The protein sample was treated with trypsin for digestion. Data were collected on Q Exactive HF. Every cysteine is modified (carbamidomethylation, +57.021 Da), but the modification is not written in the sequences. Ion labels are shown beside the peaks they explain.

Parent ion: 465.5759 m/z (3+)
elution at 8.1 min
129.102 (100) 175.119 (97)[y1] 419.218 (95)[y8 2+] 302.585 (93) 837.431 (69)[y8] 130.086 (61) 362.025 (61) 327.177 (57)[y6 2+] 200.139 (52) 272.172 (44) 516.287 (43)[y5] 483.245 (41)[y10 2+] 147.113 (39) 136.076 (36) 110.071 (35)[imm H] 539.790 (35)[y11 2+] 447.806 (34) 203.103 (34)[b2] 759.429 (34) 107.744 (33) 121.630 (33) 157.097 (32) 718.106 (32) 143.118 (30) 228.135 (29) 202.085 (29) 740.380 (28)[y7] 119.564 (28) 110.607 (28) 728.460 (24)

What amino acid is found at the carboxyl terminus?
Arginine, i.e. R.

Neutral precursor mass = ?
1393.706 Da [(m/z − 1.00728) × 3].

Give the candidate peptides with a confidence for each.
TTNLGAPSHAAQAR
Estimated probability: 99%

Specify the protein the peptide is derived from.
Protein kinase domain-containing protein (ASPBRDRAFT_124368, A0A1L9UMA7), residues 564 to 577.